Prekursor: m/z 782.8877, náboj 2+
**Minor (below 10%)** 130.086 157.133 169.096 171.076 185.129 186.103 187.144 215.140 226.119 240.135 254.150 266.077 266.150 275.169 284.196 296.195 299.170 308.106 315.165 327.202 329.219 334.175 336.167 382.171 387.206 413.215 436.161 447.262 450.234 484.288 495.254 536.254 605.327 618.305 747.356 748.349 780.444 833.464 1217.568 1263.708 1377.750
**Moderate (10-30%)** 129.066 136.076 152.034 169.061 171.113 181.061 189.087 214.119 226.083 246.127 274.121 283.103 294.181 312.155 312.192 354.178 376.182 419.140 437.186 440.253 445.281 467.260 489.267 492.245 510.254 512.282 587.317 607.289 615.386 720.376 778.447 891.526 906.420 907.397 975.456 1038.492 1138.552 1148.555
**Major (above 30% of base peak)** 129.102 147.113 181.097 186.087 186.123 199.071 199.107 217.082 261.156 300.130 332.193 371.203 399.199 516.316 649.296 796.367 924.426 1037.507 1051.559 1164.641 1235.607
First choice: ESLPTIQFC(+57.02)IDNK, 99%
Modified residues: carbamidomethylation on C9
Error: +0.4 ppm
Matched intensity: 36%
Source protein: Phosphoglycerate kinase (pgk, Q9ZJP1)
Residues: 48-60
Protein's organism: Helicobacter pylori
Measured neutral mass: 1563.761 Da
Labelled peaks: 129.10 (y1-H2O), 130.09 (y1-NH3), 147.11 (y1), 189.09 (a2), 199.07 (b2-H2O), 217.08 (b2), 261.16 (y2), 294.18 (internal LPT-H2O), 312.16 (b3-H2O), 312.19 (internal LPT), 376.18 (y3), 436.16 (internal QFC(+57.02)), 440.25 (internal PTIQ), 489.27 (y4), 510.25 (b5-H2O), 587.32 (internal PTIQF), 618.31 (y10++), 649.30 (y5), 796.37 (y6), 906.42 (y7-H2O), 907.40 (y7-NH3), 924.43 (y7), 1037.51 (y8), 1138.55 (y9), 1235.61 (y10)
Further peaks fit a co-eluting peptide: GQNVIC(+57.02)IYVAIGQK (2+, m/z 781.92): 186.09 (b2), 275.17 (y2), 300.13 (b3), 332.19 (y3), 399.20 (b4), 512.28 (b5), 516.32 (y5), 615.39 (y6), 778.45 (y7), 891.53 (y8), 1051.56 (y9), 1164.64 (y10), 1263.71 (y11), 1377.75 (y12)

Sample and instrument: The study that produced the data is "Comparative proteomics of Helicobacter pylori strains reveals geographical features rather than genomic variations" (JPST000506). Recorded for this sample: organism: Helicobacter pylori. The protease used was trypsin.